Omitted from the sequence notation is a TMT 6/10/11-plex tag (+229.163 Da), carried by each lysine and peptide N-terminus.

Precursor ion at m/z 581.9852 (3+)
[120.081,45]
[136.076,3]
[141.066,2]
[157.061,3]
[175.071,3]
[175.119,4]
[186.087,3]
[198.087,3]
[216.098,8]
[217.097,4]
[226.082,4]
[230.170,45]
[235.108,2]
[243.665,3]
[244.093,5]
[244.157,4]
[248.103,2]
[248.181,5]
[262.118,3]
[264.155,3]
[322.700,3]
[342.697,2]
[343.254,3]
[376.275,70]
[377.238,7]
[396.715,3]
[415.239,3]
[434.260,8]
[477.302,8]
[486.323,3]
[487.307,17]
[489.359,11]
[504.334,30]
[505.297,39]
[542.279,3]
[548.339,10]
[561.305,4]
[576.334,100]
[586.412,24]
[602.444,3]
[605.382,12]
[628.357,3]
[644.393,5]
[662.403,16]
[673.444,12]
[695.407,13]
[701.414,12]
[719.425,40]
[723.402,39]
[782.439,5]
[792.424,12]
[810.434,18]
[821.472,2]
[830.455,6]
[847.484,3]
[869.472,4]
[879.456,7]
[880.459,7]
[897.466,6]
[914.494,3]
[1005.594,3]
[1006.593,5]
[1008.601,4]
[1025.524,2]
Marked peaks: 376.275 = y1; 504.334 = y2; 605.382 = y3; 662.403 = y4; 719.425 = y5; 847.484 = y6; 377.238 = b1; 434.260 = b2; 505.297 = b3; 576.334 = b4; 723.402 = b5; 810.434 = b6; 897.466 = b7; 1025.524 = b8; 486.323 = y2-H2O; 487.307 = y2-NH3; 244.157 = y2-NH3^2; 644.393 = y4-H2O; 322.700 = y4-H2O^2; 701.414 = y5-H2O; 830.455 = y6-NH3; 415.239 = y6-H2O^2; 792.424 = b6-H2O; 879.456 = b7-H2O; 477.302 = a3; 548.339 = a4; 695.407 = a5; 782.439 = a6; 869.472 = a7; 157.061 = internal SS-H2O; 175.071 = internal SS; 186.087 = internal QG; 198.087 = internal SQ-H2O; 216.098 = internal SQ; 217.097 = internal FS-H2O; 235.108 = internal FS; 120.081 = imm. F; 230.170 = intact tag; 880.459 = b7-H2O isotope
Suggested sequence: FGAAFSSQGGTQK
Probability: 99%
Not ruled out: n/a
Molecular formula: C72[13C]8H124N18[15N]2O23 | Precursor mass error: -1.1 ppm | Matched intensity: 84% | Protein match: Chitin deacetylase-like 5, isoform B (Cda5, Q9VPI3) | Location: 141-153 | Measured neutral mass: 1742.934 Da

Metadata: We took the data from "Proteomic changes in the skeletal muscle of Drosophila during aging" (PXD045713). Taxonomy: Drosophila melanogaster. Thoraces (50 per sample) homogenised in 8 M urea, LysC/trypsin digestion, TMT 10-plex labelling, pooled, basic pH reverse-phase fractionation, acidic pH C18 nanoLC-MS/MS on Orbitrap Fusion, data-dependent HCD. Sample conditions: run type: fraction series; strain: w1118; material: thorax (skeletal muscle), male; mixed conditions: age 1 week and 8 weeks; fraction: 9. Enzyme: trypsin. Tandem mass spectra were obtained on Orbitrap Fusion by means of HCD fragmentation.